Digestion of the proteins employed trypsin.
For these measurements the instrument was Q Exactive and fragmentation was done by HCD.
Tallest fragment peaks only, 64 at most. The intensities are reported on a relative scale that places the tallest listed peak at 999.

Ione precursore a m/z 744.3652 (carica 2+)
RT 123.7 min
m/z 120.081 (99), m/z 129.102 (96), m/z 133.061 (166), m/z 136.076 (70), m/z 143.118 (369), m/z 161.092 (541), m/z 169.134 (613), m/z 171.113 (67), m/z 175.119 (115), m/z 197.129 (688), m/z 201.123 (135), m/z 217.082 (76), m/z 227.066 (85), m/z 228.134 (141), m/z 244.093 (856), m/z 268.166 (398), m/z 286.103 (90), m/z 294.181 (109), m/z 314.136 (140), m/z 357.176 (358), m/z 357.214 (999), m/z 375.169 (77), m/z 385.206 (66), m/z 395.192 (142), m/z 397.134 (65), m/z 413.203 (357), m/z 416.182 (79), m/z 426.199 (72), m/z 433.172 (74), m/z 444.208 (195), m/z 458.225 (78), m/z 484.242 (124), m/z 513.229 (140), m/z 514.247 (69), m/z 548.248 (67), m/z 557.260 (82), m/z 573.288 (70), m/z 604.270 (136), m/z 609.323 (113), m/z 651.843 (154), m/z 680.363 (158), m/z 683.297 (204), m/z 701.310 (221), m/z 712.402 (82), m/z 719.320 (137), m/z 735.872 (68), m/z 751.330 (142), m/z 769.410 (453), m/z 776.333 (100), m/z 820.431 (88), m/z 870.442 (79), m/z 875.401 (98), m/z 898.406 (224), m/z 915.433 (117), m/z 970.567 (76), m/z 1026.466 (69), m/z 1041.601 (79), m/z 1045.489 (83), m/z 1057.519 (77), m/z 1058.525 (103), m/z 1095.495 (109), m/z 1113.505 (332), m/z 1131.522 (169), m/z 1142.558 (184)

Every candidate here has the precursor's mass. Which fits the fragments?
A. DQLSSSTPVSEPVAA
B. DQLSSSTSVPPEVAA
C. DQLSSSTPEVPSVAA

DQLSSSTPVSEPVAA (A).

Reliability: 99%
Matched peaks: 143.118 is internal VA-CO, 161.092 is y2, 169.134 is internal PV-CO, 171.113 is internal VA, 197.129 is internal PV, 201.123 is internal LS, 217.082 is internal SE, 227.066 is b2-NH3, 244.093 is b2, 268.166 is internal PVA, 314.136 is internal SEP, 357.176 is b3, 357.214 is y4, 385.206 is internal STPV, 413.203 is internal PVSE, 426.199 is b4-H2O, 444.208 is b4, 513.229 is b5-H2O, 573.288 is y6, 609.323 is internal PVSEPV, 701.310 is b7-H2O, 719.320 is b7, 769.410 is y8, 898.406 is b9-NH3, 915.433 is b9, 1113.505 is b11-H2O, 1131.522 is b11